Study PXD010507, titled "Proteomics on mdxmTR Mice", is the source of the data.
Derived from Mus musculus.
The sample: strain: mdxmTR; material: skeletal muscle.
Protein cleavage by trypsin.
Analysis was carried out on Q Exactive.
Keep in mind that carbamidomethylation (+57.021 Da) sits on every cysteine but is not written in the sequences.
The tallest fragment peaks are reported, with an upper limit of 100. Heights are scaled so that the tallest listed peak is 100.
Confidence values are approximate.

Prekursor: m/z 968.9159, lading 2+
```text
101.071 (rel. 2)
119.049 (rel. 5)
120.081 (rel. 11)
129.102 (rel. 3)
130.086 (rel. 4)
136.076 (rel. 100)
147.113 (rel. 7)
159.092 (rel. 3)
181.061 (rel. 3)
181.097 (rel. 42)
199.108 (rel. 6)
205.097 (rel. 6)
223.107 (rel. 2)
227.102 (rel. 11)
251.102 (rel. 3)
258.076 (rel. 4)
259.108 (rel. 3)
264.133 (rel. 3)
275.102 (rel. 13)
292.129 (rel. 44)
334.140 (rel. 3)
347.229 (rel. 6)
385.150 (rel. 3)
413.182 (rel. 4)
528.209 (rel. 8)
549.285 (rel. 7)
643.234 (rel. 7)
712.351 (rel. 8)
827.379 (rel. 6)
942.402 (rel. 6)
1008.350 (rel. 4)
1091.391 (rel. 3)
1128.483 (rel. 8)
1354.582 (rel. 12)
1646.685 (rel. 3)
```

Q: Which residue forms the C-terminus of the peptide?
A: Lysine, i.e. K.

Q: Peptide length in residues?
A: The peptide is 16 residues long.

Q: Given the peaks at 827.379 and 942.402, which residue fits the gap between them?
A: The step is 115.023; aspartate (D) has residue mass 115.027 and matches it.

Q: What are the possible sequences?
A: YQFGSPEWDDYSDTVK
Confidence in the match: 99%
Close rivals: nothing close

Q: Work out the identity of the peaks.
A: immonium Y (136.076), b2 (292.129), b2-NH3 (275.102), y11 (1354.582), immonium F (120.081), int(PE) (227.102), y6 (712.351), int(PEWD) (528.209), y9 (1128.483), y1 (147.113), int(PEWDD) (643.234), y5 (549.285), y8 (942.402), y7 (827.379), int(FG) (205.097), y3 (347.229), int(PE-CO) (199.108), int(PEW) (413.182), y1-NH3 (130.086), y1-H2O (129.102), immonium W (159.092), int(YS) (251.102), a2 (264.133), int(YS-CO) (223.107), immonium Q (101.071)

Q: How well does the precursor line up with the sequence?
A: Calculation gives m/z 968.9154, hence an error of +0.5 ppm.

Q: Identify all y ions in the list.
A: y1, y3, y5, y6, y7, y8, y9 and y11.

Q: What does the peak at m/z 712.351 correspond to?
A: Ion: y6. m/z: 712.351. Corresponds to the last 6 residues (YSDTVK), charge 1+.

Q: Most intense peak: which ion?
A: At m/z 136.076 the ion is immonium Y, which denotes the immonium ion of tyrosine.